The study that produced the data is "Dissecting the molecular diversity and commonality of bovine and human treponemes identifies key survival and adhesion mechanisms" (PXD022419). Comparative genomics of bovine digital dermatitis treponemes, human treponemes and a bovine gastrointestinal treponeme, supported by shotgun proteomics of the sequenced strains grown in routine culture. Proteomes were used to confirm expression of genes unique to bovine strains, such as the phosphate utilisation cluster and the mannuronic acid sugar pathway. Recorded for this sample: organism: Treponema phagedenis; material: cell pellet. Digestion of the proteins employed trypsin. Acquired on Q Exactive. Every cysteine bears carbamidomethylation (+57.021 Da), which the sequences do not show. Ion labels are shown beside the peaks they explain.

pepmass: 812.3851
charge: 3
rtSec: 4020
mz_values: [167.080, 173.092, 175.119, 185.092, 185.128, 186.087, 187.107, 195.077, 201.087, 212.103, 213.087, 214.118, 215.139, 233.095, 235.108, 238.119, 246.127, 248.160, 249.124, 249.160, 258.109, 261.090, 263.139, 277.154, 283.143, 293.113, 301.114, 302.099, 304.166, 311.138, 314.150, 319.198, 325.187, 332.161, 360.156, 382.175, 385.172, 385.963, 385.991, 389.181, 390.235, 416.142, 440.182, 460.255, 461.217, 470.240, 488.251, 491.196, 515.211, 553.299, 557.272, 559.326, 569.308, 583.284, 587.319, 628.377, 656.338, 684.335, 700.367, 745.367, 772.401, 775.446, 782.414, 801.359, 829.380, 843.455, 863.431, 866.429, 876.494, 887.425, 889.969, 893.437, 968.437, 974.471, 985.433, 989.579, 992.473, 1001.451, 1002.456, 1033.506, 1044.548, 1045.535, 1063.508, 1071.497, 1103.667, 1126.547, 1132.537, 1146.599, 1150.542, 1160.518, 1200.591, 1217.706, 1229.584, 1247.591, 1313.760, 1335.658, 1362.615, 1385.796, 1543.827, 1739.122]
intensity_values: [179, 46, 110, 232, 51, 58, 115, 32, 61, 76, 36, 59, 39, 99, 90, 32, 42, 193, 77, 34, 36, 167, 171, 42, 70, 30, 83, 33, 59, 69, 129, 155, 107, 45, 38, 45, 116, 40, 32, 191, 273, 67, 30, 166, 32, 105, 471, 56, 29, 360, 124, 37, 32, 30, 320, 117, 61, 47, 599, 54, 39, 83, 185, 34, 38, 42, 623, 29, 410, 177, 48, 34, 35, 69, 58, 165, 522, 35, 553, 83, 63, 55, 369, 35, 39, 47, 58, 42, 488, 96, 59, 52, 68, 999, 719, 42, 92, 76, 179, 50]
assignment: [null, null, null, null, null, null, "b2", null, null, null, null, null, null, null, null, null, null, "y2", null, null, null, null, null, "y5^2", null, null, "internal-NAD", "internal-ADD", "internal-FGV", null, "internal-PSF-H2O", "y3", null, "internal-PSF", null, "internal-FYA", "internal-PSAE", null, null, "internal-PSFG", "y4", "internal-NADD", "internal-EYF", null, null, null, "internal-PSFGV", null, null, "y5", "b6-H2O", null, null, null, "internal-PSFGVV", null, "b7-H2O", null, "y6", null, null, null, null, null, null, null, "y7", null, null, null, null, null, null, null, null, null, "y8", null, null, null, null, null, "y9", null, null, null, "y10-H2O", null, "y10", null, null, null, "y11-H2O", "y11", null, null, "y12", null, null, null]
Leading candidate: SVPSFGVVNADDPSAEYFYAATK [99%]
Matched intensity: 51%
Bond coverage: 12 of 22
Protein: UDP-N-acetylmuramyl-tripeptide synthetase (murE, A0AAE6IR27)
Likely interfering peptide: MEFTIQGNEAPNLITFPLKDR (3+), giving y1 175.119, b2 261.090, y5 628.377, y6 775.446, y7 876.494, y8 989.579, y11 1313.760